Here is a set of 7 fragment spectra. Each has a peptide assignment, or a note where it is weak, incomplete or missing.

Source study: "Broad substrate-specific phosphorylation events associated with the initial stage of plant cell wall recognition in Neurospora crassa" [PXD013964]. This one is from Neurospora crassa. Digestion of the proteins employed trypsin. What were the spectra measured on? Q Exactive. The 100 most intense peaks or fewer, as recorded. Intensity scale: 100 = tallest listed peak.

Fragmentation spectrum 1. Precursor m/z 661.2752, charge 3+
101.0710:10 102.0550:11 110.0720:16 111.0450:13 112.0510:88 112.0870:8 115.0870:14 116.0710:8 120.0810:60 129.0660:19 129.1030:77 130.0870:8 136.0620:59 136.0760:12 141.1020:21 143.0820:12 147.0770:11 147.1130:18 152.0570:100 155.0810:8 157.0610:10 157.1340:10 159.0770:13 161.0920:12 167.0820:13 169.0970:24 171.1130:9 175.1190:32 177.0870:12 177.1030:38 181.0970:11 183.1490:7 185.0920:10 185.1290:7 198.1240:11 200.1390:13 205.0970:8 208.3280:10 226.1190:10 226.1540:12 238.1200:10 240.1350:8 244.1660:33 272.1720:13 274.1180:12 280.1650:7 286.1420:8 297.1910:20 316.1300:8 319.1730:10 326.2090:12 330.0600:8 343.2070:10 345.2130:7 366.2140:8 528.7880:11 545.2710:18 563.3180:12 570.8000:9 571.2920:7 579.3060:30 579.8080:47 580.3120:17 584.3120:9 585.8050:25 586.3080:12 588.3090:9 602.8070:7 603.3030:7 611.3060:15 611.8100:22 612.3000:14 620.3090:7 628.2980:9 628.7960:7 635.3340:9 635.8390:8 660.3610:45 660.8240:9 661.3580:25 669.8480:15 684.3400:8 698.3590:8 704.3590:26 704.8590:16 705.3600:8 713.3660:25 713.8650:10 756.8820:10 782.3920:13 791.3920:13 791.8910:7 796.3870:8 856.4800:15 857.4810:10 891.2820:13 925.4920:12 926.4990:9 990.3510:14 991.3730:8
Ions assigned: 175.1190 is y1 +R, 319.1730 is y3 +SG, 545.2710 is y5 +PE, 528.7880 is y9²⁺, 585.8050 is y10²⁺ +N, 635.3340 is y11²⁺ +V, 205.0970 is b2 +GF, 684.3400 is y6-NH3, 669.8480 is y12-H3PO4²⁺, 713.3660 is y13-H3PO4²⁺, 756.8820 is y14-H3PO4²⁺, 274.1180 is b3-H3PO4, 177.1030 is a2, 101.0710 is imm Q, 102.0550 is imm E, 112.0870 is imm R-NH3, 120.0810 is imm F, 586.3080 is y10²⁺ 13C, 635.8390 is y11²⁺ 13C, 713.8650 is y13-H3PO4²⁺ 13C
ID: GFS[Phospho]SSS[Phospho]VNQLNRPESGR
Match confidence: fairly confident, 85%
Close rivals: GFSS[Phospho]SS[Phospho]VNQLNRPESGR (doubtful, 10%)
The site of the modification is ambiguous.

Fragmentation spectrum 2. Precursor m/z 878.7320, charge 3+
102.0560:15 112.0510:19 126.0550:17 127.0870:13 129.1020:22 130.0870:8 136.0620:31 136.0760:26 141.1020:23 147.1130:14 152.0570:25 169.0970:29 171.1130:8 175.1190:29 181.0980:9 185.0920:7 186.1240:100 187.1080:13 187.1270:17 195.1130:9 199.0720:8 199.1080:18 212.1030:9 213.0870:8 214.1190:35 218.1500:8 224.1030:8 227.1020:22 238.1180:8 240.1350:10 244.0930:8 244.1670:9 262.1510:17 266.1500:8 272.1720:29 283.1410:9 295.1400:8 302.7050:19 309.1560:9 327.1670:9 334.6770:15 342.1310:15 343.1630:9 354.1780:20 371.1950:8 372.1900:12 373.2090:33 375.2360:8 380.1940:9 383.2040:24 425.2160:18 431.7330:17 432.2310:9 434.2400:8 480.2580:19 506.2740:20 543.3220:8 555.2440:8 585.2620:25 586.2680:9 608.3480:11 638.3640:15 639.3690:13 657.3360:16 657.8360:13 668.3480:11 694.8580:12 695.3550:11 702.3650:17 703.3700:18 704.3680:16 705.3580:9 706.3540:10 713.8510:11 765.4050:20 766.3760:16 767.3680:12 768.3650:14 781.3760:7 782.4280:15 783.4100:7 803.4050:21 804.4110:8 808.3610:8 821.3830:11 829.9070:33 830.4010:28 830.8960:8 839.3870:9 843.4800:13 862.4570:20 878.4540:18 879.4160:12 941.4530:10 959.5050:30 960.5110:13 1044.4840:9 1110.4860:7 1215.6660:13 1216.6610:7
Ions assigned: 175.1190 is y1 +R, 668.3480 is y7, 334.6770 is y7²⁺, 765.4050 is y8 +P, 383.2040 is y8²⁺, 862.4570 is y9 +P, 431.7330 is y9²⁺, 959.5050 is y10 +P, 480.2580 is y10²⁺, 371.1950 is b4, 136.0760 is imm Y, 432.2310 is y9²⁺ 13C, 960.5110 is y10 13C
ID: TATPNTPASTSNMAS[Phospho]YPPPPPNGAGR
Match confidence: doubtful, 30%
Close rivals: TATPNT[Phospho]PASTSNMASYPPPPPNGAGR (doubtful, 25%); TAT[Phospho]PNTPASTSNMASYPPPPPNGAGR (doubtful, 10%); TATPNTPASTS[Phospho]NMASYPPPPPNGAGR (doubtful, 5%)
The site of the modification is ambiguous.

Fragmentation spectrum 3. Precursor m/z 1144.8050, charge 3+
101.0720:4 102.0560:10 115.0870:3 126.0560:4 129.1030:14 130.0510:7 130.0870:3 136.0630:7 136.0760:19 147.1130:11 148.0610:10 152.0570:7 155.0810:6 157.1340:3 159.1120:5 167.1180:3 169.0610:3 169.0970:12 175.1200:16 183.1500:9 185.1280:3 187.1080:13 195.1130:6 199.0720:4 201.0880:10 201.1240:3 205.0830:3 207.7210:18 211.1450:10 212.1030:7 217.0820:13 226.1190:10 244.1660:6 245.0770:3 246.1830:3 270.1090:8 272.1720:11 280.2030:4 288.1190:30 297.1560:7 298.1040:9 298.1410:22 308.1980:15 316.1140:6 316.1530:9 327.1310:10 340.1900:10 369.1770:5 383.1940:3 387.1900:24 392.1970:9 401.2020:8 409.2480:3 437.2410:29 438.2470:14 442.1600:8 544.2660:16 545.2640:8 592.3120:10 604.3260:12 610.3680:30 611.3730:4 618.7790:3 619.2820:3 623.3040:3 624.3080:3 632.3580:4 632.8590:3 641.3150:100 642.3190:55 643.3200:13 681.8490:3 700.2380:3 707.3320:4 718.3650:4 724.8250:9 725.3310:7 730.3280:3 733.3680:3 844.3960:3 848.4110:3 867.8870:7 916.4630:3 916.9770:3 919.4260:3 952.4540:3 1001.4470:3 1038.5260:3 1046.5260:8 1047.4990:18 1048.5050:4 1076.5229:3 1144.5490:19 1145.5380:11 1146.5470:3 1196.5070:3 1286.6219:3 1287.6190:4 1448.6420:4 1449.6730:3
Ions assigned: 147.1130 is y1 +K, 392.1970 is y4 +GGM, 592.3120 is y6 +SL, 707.3320 is y7 +D, 618.7790 is y11²⁺, 1448.6420 is y13 +PD, 724.8250 is y13²⁺, 867.8870 is y16²⁺ +TGQ, 187.1080 is b2 +VS, 316.1530 is b3 +E, 387.1900 is b4 +A, 129.1030 is y1-H2O, 130.0870 is y1-NH3, 169.0970 is b2-H2O, 298.1410 is b3-H2O, 369.1770 is b4-H2O, 159.1120 is a2, 101.0720 is imm Q, 102.0560 is imm E, 619.2820 is y11²⁺ 13C, 725.3310 is y13²⁺ 13C
ID: VSEAIS[Phospho]EGGDAGDEDSVTGQPDEREDDSLGGMK
Match confidence: tentative, 45%
Close rivals: VSEAISEGGDAGDEDS[Phospho]VTGQPDEREDDSLGGMK (tentative, 40%)
The site of the modification is ambiguous.

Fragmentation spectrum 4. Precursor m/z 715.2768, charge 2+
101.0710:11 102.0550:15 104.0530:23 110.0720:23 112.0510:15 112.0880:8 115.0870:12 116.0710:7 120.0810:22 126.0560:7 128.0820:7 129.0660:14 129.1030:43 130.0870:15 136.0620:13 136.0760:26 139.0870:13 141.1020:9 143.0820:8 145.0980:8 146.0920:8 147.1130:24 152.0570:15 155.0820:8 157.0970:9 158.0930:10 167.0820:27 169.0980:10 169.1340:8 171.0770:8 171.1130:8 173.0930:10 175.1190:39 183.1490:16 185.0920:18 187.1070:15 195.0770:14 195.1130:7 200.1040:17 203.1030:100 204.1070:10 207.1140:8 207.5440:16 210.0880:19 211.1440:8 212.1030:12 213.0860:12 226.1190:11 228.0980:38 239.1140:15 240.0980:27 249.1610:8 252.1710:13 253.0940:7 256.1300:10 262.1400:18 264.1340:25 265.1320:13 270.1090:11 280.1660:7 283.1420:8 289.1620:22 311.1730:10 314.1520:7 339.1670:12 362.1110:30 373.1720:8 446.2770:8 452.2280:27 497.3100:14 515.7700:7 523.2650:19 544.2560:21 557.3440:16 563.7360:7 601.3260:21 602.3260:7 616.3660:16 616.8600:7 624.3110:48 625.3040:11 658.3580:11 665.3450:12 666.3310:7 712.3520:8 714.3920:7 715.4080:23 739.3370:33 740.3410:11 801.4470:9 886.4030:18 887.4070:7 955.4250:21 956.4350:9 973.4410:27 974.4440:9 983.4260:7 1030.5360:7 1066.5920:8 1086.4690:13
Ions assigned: 175.1190 is y1 +R, 289.1620 is y3 +GG, 452.2280 is y4 +Y, 523.2650 is y5 +A, 624.3110 is y6 +T, 739.3370 is y7 +D, 886.4030 is y8 +F, 973.4410 is y9 +S, 158.0930 is y1-NH3, 955.4250 is y9-H2O, 1086.4690 is y10-H2O, 228.0980 is b3-H3PO4, 104.0530 is imm M, 112.0880 is imm R-NH3, 120.0810 is imm F, 136.0760 is imm Y, 740.3410 is y7 13C, 887.4070 is y8 13C, 956.4350 is y9-H2O 13C, 974.4440 is y9 13C
ID: GST[Phospho]MSFDTAYGGR
Match confidence: tentative, 40%
Close rivals: GS[Phospho]TMSFDTAYGGR (doubtful, 30%); GSTMS[Phospho]FDTAYGGR (doubtful, 25%)
The site of the modification is ambiguous.

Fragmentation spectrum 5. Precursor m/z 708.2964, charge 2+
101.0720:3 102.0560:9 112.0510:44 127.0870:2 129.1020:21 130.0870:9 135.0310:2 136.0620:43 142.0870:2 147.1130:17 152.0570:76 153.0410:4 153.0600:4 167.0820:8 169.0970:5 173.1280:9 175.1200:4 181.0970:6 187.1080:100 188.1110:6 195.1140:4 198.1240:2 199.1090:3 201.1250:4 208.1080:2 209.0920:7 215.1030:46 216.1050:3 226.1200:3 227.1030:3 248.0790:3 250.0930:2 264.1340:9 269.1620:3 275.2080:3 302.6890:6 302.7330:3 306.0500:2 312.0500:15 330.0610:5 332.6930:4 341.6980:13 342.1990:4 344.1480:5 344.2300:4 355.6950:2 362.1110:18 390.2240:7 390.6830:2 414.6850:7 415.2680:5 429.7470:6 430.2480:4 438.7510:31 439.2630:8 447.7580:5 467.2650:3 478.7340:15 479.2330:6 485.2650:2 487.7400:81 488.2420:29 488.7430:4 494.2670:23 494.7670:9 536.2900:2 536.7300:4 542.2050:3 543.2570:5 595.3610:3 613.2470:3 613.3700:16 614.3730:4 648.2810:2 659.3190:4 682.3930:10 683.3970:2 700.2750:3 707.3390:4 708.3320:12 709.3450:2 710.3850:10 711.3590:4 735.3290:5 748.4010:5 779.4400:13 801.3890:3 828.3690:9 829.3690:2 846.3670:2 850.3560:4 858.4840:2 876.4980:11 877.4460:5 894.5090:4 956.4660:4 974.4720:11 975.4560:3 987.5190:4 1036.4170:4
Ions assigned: 147.1130 is y1 +K, 275.2080 is y2 +K, 536.7300 is y9²⁺, 215.1030 is b2 +DV, 344.1480 is b3 +E, 129.1020 is y1-H2O, 130.0870 is y1-NH3, 344.2300 is y3-H3PO4, 415.2680 is y4-H3PO4, 613.3700 is y6-H3PO4, 390.6830 is y7-H3PO4²⁺, 974.4720 is y9-H3PO4, 487.7400 is y9-H3PO4²⁺, 187.1080 is a2, 362.1110 is internal PPS[Phospho], 102.0560 is imm E, 188.1110 is a2 13C, 216.1050 is b2 13C, 488.2420 is y9-H3PO4²⁺ 13C, 488.7430 is y9-H3PO4²⁺ 13C2, 614.3730 is y6-H3PO4 13C
ID: DVEPPS[Phospho]PTAS[Phospho]KK
Match confidence: fairly confident, 85%
Close rivals: DVEPPS[Phospho]PT[Phospho]ASKK (doubtful, 10%)
The site of the modification is ambiguous.

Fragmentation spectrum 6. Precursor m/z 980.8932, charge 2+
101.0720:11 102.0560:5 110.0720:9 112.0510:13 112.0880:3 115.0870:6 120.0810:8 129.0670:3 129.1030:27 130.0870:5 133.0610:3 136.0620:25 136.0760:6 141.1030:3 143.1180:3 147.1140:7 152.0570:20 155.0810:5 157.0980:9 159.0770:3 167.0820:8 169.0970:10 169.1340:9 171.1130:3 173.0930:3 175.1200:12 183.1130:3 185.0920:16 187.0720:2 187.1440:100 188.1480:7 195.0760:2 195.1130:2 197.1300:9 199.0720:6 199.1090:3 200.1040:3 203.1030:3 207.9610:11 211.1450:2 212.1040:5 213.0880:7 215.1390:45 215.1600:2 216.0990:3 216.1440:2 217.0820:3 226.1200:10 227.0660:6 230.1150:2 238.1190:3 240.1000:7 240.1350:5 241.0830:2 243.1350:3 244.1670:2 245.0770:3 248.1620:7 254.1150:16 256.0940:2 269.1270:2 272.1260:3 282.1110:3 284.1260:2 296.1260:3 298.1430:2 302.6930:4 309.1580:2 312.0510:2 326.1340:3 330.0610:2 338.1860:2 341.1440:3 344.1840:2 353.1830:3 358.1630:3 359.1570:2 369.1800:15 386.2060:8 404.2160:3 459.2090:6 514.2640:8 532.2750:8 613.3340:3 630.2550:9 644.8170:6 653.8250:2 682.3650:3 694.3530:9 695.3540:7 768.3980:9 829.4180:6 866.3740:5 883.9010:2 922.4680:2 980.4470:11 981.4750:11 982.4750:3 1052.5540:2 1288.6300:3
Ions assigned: 147.1140 is y1 +K, 248.1620 is y2 +T, 630.2550 is y6, 215.1390 is b2 +TL, 344.1840 is b3 +E, 459.2090 is b4 +D, 129.1030 is y1-H2O, 130.0870 is y1-NH3, 404.2160 is y4-H3PO4, 532.2750 is y6-H3PO4, 197.1300 is b2-H2O, 187.1440 is a2, 358.1630 is internal LED, 102.0560 is imm E, 120.0810 is imm F, 188.1480 is a2 13C, 216.1440 is b2 13C
ID: TLEDPS[Phospho]SSTFSVGAS[Phospho]STK
Match confidence: doubtful, 15%
Close rivals: TLEDPSS[Phospho]STFSVGAS[Phospho]STK (doubtful, 10%); TLEDPS[Phospho]SSTFSVGASS[Phospho]TK (doubtful, 10%); TLEDPSSS[Phospho]TFSVGAS[Phospho]STK (doubtful, 10%)
The site of the modification is ambiguous.

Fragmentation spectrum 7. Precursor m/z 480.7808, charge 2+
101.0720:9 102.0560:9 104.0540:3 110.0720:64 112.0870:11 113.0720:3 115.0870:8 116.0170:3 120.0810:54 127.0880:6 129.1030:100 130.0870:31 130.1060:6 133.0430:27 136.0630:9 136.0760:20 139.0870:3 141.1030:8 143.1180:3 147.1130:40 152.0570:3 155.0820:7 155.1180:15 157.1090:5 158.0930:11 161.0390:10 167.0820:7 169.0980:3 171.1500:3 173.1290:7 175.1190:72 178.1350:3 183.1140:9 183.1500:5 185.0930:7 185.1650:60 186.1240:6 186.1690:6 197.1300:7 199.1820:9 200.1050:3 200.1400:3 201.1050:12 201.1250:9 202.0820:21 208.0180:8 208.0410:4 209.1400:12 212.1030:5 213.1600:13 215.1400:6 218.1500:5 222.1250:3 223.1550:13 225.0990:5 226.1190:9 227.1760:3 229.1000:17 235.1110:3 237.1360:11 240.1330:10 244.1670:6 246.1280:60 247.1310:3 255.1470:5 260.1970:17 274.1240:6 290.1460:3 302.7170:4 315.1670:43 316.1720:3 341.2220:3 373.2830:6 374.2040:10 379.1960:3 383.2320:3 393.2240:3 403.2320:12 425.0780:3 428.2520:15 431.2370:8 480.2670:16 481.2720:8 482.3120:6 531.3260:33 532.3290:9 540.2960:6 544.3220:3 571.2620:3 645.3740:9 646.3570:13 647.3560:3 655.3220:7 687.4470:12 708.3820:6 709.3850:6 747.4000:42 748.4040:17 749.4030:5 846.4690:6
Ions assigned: 147.1130 is y1 +K, 260.1970 is y2 +I, 373.2830 is y3 +L, 687.4470 is y6 +SNL, 274.1240 is b2 +C[Carbamidomethyl]L, 129.1030 is y1-H2O, 130.0870 is y1-NH3, 571.2620 is b5-NH3, 133.0430 is a1, 246.1280 is a2, 130.1060 is y1-H2O 13C, 247.1310 is a2 13C
ID: C[Carbamidomethyl]LSNLLIK
Match confidence: confident, 98%
Close rivals: nothing close